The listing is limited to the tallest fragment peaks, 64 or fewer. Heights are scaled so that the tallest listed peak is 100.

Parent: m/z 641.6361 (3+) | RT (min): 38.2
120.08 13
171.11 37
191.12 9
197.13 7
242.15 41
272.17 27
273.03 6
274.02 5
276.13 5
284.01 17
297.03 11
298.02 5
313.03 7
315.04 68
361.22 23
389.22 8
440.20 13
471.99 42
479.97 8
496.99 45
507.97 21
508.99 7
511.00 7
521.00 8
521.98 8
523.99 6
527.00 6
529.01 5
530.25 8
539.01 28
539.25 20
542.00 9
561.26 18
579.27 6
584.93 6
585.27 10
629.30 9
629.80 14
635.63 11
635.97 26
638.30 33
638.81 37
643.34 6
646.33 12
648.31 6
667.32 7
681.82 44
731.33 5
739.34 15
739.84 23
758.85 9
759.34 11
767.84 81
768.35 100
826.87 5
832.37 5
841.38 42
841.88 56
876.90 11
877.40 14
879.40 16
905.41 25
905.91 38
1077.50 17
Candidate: LGAFGDSPTPTPDHEEPR
Chance of being right: 0.99
Modified residues: none
Calculated monoisotopic mass: 1921.8806 Da
Error: +3.0 ppm
Intensity explained: 64%
Protein: PILR alpha-associated neural protein (PIANP, Q8IYJ0)
Residues: 239-256
Protein's organism: Homo sapiens
Neutral mass: 1921.886 Da
Fragment annotation:
768.35  y14^2+ isotope
767.84  y14^2+
841.88  y15^2+ isotope
681.82  y12^2+
841.38  y15^2+
242.15  b3
905.91  y17^2+ isotope
171.11  b2
638.81  y11^2+ isotope
638.30  y11^2+
272.17  y2
905.41  y17^2+
361.22  a4
739.84  y13^2+ isotope
539.25  y9^2+
1077.50  y9
879.40  y7
739.34  y13^2+
877.40  y16^2+ isotope
120.08  immonium F
440.20  y7^2+
635.63  parent-18^3+
759.34  y14-17^2+
876.90  y16^2+
585.27  y16^3+ isotope
629.30  y11-18^2+
389.22  b4
667.32  y5
584.93  y16^3+
648.31  b7
276.13  internal-GAF
832.37  y15-18^2+

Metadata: The biological material was derived from Homo sapiens. The method of fragmentation was HCD.